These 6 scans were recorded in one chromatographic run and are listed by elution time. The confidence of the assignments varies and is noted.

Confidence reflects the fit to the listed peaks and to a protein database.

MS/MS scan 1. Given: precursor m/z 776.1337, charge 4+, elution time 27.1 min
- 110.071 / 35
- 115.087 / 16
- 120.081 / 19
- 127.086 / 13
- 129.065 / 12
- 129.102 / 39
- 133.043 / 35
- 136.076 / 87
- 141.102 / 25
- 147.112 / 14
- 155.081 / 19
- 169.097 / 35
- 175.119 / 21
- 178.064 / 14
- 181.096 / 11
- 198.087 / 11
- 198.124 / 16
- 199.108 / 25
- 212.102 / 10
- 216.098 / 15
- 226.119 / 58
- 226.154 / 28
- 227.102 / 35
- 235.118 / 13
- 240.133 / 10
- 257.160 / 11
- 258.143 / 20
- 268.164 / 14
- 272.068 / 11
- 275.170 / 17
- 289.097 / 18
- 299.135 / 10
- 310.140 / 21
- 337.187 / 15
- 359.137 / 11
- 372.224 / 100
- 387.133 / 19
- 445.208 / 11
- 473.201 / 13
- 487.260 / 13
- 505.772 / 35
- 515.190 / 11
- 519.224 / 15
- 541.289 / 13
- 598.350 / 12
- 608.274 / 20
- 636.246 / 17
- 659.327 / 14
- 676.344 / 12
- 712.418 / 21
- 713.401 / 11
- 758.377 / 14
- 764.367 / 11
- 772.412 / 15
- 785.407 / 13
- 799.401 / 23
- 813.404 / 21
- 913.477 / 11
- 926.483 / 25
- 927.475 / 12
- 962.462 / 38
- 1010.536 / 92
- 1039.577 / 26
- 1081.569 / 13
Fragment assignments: {"110.071": "imm H", "129.102": "y1-H2O", "133.043": "imm C(cam)", "136.076": "imm Y", "147.112": "y1", "226.154": "b2", "257.160": "y2-H2O", "258.143": "y2-NH3", "268.164": "internal-PAV", "275.170": "y2", "310.140": "internal-PPD", "372.224": "y3", "387.133": "internal-PEC(+57.02)", "473.201": "internal-PPDY", "515.190": "internal-PEC(+57.02)Q", "799.401": "b7", "962.462": "b8", "1039.577": "y9-NH3"}
Peptide: KPTPPDYYPEC(+57.02)QSQPAVSSPHHIIPQK, tentative

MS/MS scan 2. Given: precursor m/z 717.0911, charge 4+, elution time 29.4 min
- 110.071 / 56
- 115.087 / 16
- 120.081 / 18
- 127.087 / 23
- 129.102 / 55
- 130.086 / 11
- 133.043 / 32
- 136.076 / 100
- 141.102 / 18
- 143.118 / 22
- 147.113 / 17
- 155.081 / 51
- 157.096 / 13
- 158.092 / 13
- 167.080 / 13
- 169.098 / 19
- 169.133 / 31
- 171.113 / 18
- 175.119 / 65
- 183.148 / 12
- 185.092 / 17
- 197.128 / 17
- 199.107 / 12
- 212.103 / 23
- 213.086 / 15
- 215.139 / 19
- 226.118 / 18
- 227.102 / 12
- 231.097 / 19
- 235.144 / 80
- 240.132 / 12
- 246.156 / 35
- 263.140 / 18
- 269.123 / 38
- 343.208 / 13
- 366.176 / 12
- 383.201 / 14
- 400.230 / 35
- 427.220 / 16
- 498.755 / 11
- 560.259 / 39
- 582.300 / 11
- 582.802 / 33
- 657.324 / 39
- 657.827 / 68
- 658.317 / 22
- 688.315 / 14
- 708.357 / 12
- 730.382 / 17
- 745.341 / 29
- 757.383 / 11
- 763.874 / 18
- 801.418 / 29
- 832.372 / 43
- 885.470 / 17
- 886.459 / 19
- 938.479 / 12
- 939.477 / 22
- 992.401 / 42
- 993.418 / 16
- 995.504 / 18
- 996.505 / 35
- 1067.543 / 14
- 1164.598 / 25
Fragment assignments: {"133.043": "imm C(cam)", "136.076": "imm Y", "158.092": "y1-NH3", "175.119": "y1", "226.118": "internal-GPA", "235.144": "a2", "246.156": "y2", "263.140": "b2", "343.208": "y3", "383.201": "y4-NH3", "400.230": "y4", "427.220": "internal-PVTE", "560.259": "y5", "688.315": "y6", "745.341": "y7", "832.372": "y8", "992.401": "y9"}
Peptide: YVTDGPC(+57.02)RSAKPVTELVC(+57.02)SGQC(+57.02)GPAR, fairly confident

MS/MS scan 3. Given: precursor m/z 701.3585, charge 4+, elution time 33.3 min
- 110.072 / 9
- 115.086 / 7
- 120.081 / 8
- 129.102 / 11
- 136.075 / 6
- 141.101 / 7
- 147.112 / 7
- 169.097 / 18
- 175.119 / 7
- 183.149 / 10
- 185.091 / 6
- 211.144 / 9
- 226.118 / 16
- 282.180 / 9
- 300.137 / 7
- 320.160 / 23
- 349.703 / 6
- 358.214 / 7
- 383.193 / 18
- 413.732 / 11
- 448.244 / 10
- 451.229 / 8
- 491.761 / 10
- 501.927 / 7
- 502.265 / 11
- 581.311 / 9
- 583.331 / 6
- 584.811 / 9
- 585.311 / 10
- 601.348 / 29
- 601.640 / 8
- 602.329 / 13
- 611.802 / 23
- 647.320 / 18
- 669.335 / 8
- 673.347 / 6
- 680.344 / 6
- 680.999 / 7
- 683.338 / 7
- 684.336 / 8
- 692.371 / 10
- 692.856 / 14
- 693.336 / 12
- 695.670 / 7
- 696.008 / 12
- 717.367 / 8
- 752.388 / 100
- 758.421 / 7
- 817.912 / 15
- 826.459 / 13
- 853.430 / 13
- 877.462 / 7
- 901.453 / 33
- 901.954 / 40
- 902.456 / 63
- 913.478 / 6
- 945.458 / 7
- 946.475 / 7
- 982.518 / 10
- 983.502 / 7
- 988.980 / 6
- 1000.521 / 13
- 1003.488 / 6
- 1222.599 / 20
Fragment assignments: {"110.072": "imm H", "120.081": "imm F", "136.075": "imm Y", "141.101": "internal-PA-CO", "169.097": "internal-PA", "175.119": "y1", "183.149": "internal-PL-CO", "185.091": "internal-SP", "211.144": "internal-PL", "226.118": "internal-PQ", "282.180": "internal-PLA", "300.137": "internal-PAM", "349.703": "b6++", "413.732": "b7++", "448.244": "b8-H2O++", "451.229": "y8++", "491.761": "b9-H2O++", "501.927": "y14+++", "502.265": "y14+++ iso1", "581.311": "internal-PAMPLA", "583.331": "b5-H2O", "584.811": "b11++", "585.311": "b11++ iso1", "601.348": "b5", "601.640": "y17+++", "611.802": "y11++", "647.320": "y12++", "717.367": "y6", "752.388": "y14++", "817.912": "y15++", "826.459": "b7", "853.430": "y16++", "901.453": "y8", "901.954": "y17++", "902.456": "y25+++", "913.478": "b8", "945.458": "y18++", "982.518": "b9-H2O", "983.502": "b9-NH3", "988.980": "y19++", "1000.521": "b9", "1222.599": "y11"}
Peptide: PRVFTPQSSPAMPLAPSHPSPYQGPR, confident

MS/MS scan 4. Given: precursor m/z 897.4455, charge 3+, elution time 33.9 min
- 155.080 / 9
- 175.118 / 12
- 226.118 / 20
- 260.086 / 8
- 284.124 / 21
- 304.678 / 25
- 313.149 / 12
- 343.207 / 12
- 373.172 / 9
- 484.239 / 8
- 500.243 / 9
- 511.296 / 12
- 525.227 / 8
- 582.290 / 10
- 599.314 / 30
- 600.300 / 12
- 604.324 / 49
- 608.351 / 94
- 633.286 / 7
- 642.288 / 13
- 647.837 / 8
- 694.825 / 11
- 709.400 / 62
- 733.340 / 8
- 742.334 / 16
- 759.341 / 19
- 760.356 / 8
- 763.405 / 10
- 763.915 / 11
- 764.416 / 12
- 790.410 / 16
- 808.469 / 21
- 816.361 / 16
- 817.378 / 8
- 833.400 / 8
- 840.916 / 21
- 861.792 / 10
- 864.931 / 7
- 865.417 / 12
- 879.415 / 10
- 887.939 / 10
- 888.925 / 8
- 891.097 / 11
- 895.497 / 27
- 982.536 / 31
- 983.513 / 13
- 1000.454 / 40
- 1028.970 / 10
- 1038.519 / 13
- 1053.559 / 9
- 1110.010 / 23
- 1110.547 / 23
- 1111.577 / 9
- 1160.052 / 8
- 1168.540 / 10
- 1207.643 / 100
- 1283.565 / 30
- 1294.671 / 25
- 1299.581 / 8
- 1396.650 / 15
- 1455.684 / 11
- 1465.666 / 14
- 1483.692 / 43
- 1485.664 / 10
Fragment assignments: {"155.080": "internal-GP", "175.118": "y1", "226.118": "internal-PGA", "284.124": "internal-PAD", "304.678": "y6++", "313.149": "internal-SPGA", "343.207": "y3", "484.239": "internal-PADLS", "500.243": "b4", "511.296": "y5", "582.290": "b5-NH3", "599.314": "b5", "604.324": "y13++", "608.351": "y6", "633.286": "b12-H2O++", "642.288": "b12++", "647.837": "y14++", "709.400": "y7", "733.340": "b14-H2O++", "742.334": "b14++", "759.341": "b6", "808.469": "y8", "816.361": "b7", "895.497": "y9", "982.536": "y10", "1000.454": "b9", "1053.559": "y11", "1168.540": "b11", "1207.643": "y13", "1283.565": "b12", "1294.671": "y14", "1396.650": "b13", "1455.684": "a14", "1465.666": "b14-H2O", "1483.692": "b14"}
Peptide: ERDVVC(+57.02)GPSPADLSPGASSVTPPAPAR, confident

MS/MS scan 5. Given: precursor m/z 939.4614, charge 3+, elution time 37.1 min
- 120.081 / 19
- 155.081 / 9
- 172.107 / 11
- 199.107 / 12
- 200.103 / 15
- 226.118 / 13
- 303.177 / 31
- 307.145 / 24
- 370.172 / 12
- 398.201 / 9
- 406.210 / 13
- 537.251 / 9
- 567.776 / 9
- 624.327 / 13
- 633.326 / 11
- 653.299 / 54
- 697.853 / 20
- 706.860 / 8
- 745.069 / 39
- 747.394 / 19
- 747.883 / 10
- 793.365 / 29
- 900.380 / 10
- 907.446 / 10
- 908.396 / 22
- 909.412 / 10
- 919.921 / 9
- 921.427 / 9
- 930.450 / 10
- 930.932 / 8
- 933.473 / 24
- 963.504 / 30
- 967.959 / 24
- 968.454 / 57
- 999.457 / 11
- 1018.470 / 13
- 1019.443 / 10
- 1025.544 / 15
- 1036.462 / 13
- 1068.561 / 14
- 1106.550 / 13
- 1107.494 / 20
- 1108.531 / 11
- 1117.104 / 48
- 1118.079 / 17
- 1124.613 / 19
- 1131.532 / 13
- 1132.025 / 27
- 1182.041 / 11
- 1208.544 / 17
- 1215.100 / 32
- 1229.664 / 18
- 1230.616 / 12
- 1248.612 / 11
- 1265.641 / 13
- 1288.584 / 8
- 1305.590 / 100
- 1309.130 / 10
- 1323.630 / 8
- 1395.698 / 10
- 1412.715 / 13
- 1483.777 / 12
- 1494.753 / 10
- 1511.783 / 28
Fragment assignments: {"120.081": "imm F", "172.107": "a2", "199.107": "internal-TP", "200.103": "b2", "307.145": "y2", "370.172": "b4-H2O", "398.201": "internal-PTAQ", "406.210": "y3", "537.251": "y4", "567.776": "b11-H2O++", "624.327": "b12-H2O++", "633.326": "b12++", "653.299": "y12++", "697.853": "b13-H2O++", "706.860": "b13++", "747.394": "b14-H2O++", "747.883": "b14-NH3++", "793.365": "y7", "908.396": "y8", "1036.462": "y9", "1107.494": "y10", "1208.544": "y11", "1215.100": "y22++", "1248.612": "b12-NH3", "1265.641": "b12", "1305.590": "y12", "1309.130": "y24++", "1395.698": "b13-NH3", "1412.715": "b13", "1494.753": "b14-NH3", "1511.783": "b14"}
Peptide: QASTPPTRPESIFVPTAQDGAQMVC(+57.02)K, confident

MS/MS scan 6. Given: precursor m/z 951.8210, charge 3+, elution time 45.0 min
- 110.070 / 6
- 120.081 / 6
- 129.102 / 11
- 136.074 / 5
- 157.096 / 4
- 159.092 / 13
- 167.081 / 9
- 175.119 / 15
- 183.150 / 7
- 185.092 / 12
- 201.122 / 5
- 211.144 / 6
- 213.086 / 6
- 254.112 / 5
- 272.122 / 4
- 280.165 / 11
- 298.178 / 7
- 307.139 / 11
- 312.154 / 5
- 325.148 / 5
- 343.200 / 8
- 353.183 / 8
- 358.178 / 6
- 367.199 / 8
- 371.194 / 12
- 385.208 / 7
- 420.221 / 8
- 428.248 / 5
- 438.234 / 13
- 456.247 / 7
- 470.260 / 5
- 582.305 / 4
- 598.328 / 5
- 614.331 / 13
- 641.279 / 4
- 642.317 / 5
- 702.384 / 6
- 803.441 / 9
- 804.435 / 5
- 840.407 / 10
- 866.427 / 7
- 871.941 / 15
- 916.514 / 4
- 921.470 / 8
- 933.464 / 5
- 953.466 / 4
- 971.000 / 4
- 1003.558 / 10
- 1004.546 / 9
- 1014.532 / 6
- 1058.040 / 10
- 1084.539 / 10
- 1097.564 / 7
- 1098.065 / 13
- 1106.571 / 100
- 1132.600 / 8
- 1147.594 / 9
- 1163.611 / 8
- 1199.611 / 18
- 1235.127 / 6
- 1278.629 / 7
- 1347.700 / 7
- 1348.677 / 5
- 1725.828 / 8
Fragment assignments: {"157.096": "a2", "159.092": "imm W", "167.081": "b2-H2O", "175.119": "y1", "185.092": "b2", "201.122": "internal-SL", "254.112": "internal-PSS-H2O", "272.122": "internal-PSS", "280.165": "b3-H2O", "298.178": "b3", "367.199": "b4-H2O", "371.194": "internal-PSSV", "385.208": "b4", "428.248": "a5", "438.234": "b5-H2O", "456.247": "b5", "470.260": "internal-PSSVV", "614.331": "a6", "642.317": "b6", "871.941": "y15++", "921.470": "y16++", "971.000": "y17++", "1014.532": "y18++", "1058.040": "y19++", "1097.564": "y20-H2O++", "1098.065": "y20-NH3++", "1106.571": "y20++", "1199.611": "y21++", "1235.127": "y22++", "1278.629": "y23++", "1725.828": "y15-NH3"}
Peptide: PSLSAWPSSVVPANSNVTLRC(+57.02)WTPAR, fairly confident

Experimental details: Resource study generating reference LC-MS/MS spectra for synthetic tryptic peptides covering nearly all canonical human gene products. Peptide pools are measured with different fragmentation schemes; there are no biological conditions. Conditions of this sample: run type: standard. Which fragmentation method? HCD. Sample: chemically synthesised peptides.